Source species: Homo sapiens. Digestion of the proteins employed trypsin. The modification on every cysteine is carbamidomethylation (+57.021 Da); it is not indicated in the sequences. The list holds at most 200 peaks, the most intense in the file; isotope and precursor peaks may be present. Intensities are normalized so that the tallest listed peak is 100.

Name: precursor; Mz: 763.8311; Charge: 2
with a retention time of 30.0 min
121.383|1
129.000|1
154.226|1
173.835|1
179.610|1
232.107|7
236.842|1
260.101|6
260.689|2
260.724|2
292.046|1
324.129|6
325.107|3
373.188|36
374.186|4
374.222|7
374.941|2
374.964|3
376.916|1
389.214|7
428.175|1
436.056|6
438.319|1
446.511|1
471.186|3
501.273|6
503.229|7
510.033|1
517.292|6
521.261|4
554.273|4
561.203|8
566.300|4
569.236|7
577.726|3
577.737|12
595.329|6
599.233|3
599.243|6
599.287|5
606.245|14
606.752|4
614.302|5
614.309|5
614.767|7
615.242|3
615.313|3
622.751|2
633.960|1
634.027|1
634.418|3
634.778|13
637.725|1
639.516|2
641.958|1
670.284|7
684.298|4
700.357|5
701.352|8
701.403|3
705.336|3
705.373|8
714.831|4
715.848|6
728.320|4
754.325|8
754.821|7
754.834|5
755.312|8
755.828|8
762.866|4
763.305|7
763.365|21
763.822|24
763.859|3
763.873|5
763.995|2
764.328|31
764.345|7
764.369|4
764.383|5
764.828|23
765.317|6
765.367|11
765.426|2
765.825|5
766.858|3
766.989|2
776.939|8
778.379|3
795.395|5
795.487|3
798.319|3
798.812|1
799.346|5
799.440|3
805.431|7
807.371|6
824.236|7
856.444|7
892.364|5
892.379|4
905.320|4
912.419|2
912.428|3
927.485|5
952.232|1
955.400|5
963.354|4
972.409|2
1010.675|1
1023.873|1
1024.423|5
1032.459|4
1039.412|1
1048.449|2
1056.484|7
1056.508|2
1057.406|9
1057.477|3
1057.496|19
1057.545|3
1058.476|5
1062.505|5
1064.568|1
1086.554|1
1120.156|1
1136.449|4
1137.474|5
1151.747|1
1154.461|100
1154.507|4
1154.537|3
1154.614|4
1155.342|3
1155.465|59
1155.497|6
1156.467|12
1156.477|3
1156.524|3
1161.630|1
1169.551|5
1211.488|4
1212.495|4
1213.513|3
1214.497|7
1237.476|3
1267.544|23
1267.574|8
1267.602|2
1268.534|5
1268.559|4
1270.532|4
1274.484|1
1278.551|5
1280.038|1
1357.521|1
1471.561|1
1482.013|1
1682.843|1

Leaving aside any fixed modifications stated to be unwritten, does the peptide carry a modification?
Yes. Modification(s): phosphorylation on S8.

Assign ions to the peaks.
[(1154.461, "y10"), (373.188, "b3"), (763.822, "precursor 2+"), (1267.544, "y11"), (577.737, "y10 2+"), (1057.406, "y9"), (755.312, "precursor-NH3 2+"), (701.352, "y7-H3PO4"), (1056.484, "y10-H3PO4"), (232.107, "a2"), (517.292, "y5"), (260.101, "b2"), (599.287, "b5"), (1169.551, "y11-H3PO4"), (684.298, "y6"), (714.831, "precursor-H3PO4 2+"), (1136.449, "y10-H2O"), (728.320, "b6"), (1039.412, "y9-H2O")]

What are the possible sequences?
CVLPEEDS[+79.9663]GELAK, 99%

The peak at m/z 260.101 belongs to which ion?
The signal at m/z 260.101 corresponds to b2, namely the first 2 residues (CV), charge 1+.

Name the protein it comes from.
Serine-threonine kinase receptor-associated protein (STRAP, Q9Y3F4), residues 305 to 317.

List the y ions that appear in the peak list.
y5, y6, y9, y10 and y11.